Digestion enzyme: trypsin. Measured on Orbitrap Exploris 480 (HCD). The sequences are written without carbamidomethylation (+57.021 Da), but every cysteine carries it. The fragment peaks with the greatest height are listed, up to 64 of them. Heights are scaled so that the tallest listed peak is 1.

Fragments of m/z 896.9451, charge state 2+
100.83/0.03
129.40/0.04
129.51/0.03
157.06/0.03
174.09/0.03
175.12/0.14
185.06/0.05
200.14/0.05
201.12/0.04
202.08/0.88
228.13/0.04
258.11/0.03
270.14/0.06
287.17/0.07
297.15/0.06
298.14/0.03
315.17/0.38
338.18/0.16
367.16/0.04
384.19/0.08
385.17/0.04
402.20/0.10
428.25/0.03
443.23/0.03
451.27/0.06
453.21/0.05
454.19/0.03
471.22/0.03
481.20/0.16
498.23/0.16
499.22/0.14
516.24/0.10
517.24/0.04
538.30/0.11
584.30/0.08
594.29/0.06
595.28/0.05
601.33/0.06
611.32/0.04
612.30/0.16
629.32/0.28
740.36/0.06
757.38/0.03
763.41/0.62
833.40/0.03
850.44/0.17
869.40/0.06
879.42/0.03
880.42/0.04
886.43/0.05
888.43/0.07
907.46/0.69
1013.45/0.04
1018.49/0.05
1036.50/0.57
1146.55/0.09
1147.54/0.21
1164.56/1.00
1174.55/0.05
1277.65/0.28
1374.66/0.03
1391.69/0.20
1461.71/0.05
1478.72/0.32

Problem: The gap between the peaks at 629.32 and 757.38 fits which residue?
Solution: The difference is 128.06, which corresponds to glutamine (Q), residue mass 128.06.

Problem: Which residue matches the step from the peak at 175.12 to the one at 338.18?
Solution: A gap of 163.06 fits tyrosine (Y), residue mass 163.06.

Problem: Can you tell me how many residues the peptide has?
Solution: Length: 16 residues.

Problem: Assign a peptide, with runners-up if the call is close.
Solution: SNISNIQEGSPQSLYR 99%

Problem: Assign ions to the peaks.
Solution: y(10) at 1164.56, b(2) at 202.08, y(8) at 907.46, y(6) at 763.41, y(9) at 1036.50, b(3) at 315.17, y(13) at 1478.72, b(6) at 629.32, y(11) at 1277.65, y(10)-NH3 at 1147.54, y(12) at 1391.69, y(7) at 850.44, b(5)-H2O at 498.23, b(6)-NH3 at 612.30, y(2) at 338.18, y(1) at 175.12, b(5)-NH3 at 499.22, y(4) at 538.30, b(4) at 402.20, b(5) at 516.24, y(10)-H2O at 1146.55, b(4)-H2O at 384.19, a(3) at 287.17, p-NH3 2+ at 888.43, b(3)-H2O at 297.15, b(7)-NH3 at 740.36, y(3) at 451.27, b(8)-NH3 at 869.40, a(6) at 601.33, y(9)-H2O at 1018.49, y(13)-NH3 at 1461.71, b(2)-NH3 at 185.06, int. NI-CO at 200.14, b(8) at 886.43, b(10)-NH3 at 1013.45, b(6)-H2O at 611.32, int. NI at 228.13, int. IS at 201.12, b(4)-NH3 at 385.17, b(7) at 757.38, int. SNIQ at 443.23, a(2) at 174.09, y(12)-NH3 at 1374.66, int. ISNI at 428.25, b(3)-NH3 at 298.14, int. QE at 258.11